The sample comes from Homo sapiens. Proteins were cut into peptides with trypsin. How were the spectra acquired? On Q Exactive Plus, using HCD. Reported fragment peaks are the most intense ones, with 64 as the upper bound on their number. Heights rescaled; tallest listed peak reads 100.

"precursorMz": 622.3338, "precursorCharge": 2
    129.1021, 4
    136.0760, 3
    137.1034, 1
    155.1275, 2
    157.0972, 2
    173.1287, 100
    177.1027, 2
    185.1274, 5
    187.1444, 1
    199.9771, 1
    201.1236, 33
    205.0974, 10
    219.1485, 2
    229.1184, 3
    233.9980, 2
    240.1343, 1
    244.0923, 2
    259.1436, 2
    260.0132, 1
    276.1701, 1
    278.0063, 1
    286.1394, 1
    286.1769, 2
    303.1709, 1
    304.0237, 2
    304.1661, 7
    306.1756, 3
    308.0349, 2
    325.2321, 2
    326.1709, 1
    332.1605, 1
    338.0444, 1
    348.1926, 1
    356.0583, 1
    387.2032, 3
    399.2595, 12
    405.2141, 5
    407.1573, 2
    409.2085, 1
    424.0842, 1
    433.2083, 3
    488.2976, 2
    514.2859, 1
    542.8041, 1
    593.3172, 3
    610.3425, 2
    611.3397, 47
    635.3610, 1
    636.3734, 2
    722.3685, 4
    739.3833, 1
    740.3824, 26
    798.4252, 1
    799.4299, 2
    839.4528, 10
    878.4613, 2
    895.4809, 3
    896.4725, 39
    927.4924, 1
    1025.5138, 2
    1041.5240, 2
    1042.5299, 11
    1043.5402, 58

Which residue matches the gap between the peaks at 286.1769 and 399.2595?
Subtraction gives 113.0826, which matches the residue mass of leucine or isoleucine (L/I) (113.0841).

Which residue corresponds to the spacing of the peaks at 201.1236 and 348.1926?
The distance between the peaks is 147.0690, which fits the residue mass of phenylalanine (F), 147.0684.

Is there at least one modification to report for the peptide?
Yes, specifically a heavy SILAC label on R11.

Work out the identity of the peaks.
{"185.1274": "y1+", "286.1769": "y2+", "399.2595": "y3+", "514.2859": "y4+", "611.3397": "y5+", "306.1756": "y5++", "740.3824": "y6+", "839.4528": "y7+", "896.4725": "y8+", "1043.5402": "y9+", "201.1236": "b2+", "348.1926": "b3+", "405.2141": "b4+", "722.3685": "y6-H2O+", "878.4613": "y8-H2O+", "387.2032": "b4-H2O+", "1041.5240": "b10-H2O+", "173.1287": "a2+", "129.1021": "int(GV-CO)", "157.0972": "int(GV)", "177.1027": "int(FG-CO)", "205.0974": "int(FG)", "229.1184": "int(VE)", "286.1394": "int(GVE)", "304.1661": "int(VFG)", "326.1709": "int(VEP)", "433.2083": "int(FGVE)"}

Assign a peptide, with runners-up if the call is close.
1. TVFGVEPDLTR[Label:13C(6)15N(4)]: secure

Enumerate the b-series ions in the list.
b2, b3 and b4.

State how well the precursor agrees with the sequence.
Theory gives m/z 622.3315; the error is then +3.8 ppm.

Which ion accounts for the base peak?
m/z 173.1287 corresponds to a2+, i.e. the first 2 residues (TV), charge 1+, minus CO.